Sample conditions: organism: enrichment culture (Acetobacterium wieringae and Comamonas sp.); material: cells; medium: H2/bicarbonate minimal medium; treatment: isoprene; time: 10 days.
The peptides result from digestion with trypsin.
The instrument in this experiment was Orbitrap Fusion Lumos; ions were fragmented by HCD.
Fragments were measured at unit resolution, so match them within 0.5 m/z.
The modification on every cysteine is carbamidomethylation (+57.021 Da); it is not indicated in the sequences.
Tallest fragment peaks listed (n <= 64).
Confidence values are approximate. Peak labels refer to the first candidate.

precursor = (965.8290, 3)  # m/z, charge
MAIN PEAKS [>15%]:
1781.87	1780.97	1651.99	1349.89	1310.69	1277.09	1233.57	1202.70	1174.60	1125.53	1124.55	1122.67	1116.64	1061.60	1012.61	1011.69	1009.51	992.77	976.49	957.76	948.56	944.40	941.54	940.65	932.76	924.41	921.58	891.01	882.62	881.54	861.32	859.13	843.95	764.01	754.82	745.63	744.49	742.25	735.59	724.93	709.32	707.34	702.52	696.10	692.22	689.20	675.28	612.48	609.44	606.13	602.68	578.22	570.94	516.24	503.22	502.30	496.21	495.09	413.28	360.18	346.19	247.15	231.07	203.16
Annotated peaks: 502.30 = y4, 744.49 = y6 +LE, 881.54 = y7 +H, 1009.51 = y8 +Q, 1122.67 = y9 +I, 1349.89 = y11 +NL, 754.82 = y13²⁺ +SA, 1651.99 = y15 +SG, 1780.97 = y16 +E, 891.01 = y16²⁺, 940.65 = y17²⁺ +V, 976.49 = y18²⁺ +A, 1011.69 = y19²⁺ +A, 1233.57 = y23²⁺, 1277.09 = y24²⁺ +S, 231.07 = b2 +TE, 944.40 = b19²⁺, 413.28 = b4-H2O, 203.16 = a2, 745.63 = y6 iso1, 1781.87 = y16 iso1
Likeliest peptide: TELSTENVAAVESGSANLIQHLENLQK (99%)
Modifications: none; Monoisotopic mass: 2894.4621 Da